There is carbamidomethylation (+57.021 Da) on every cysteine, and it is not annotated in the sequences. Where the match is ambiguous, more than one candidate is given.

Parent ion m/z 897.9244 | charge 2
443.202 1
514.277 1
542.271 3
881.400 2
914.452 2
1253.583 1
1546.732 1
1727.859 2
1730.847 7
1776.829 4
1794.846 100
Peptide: FTGHVSWVGNTSM[Oxidation]EVK (90%)
Formula: C79H119N21O25S
Mass error: -3.6 ppm
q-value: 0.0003
Protein: Acyl-coenzyme A thioesterase 9, mitochondrial (Acot9, Q9R0X4)
Protein positions: 166-181
Order taken from the database: F1-T2, G3-H4, S6-V8, G9-K16
Fragment ions:
443.202 1 <b4>
514.277 1 <a5>
542.271 3 <b5>
881.400 2 <y8>
914.452 2 <b8>
1253.583 1 <y11>
1546.732 1 <y14>
1727.859 2 <?>
1730.847 7 <?>
1776.829 4 <?>
1794.846 100 <prec>

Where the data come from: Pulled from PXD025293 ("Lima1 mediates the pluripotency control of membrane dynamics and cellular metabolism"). Sample organism: Mus musculus. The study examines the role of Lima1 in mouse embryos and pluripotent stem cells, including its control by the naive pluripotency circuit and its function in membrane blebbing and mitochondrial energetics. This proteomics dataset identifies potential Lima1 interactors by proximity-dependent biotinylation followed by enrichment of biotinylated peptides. The sample: treatment: proximity-dependent biotinylation of Lima1 interactors; extract: anti-biotin antibody enrichment of biotinylated peptides. The protease used was trypsin. Tandem mass spectra were obtained on timsTOF Pro. The peak lists were processed by MaxQuant, which moves fragments of known charge to their 1+ m/z.